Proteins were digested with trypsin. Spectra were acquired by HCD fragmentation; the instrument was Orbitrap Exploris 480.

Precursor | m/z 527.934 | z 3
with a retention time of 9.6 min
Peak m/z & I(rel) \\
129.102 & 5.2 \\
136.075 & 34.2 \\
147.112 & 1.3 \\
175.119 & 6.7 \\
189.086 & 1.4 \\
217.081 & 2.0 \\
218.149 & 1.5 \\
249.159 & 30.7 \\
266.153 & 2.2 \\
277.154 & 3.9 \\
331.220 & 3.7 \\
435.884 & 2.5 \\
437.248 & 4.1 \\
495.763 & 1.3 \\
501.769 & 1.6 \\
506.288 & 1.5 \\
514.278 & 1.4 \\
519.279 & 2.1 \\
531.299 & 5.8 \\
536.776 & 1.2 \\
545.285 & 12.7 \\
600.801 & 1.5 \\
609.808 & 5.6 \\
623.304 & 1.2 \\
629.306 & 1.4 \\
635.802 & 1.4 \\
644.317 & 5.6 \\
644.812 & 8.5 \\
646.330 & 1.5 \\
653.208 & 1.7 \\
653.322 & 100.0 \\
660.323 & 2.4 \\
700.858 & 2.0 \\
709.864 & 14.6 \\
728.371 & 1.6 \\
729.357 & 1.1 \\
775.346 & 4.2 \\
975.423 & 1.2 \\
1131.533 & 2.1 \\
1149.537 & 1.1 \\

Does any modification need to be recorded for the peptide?
Modifications to report: none.

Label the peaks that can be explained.
175.119 (y1) | 331.220 (y2) | 531.299 (y4) | 266.153 (y4 2+) | 646.330 (y5) | 437.248 (y7 2+) | 501.769 (y8 2+) | 545.285 (y9 2+) | 609.808 (y10 2+) | 653.322 (y11 2+) | 435.884 (y11 3+) | 709.864 (y12 2+) | 277.154 (b2) | 514.278 (y4-NH3) | 629.306 (y5-NH3) | 728.371 (y6-NH3) | 536.776 (y9-NH3 2+) | 600.801 (y10-H2O 2+) | 644.317 (y11-H2O 2+) | 644.812 (y11-NH3 2+) | 700.858 (y12-H2O 2+) | 249.159 (a2) | 189.086 (int. SE-CO) | 217.081 (int. SE) | 136.075 (imm. Y)

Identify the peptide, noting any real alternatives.
YISESEKVDAERR
Confidence: 99%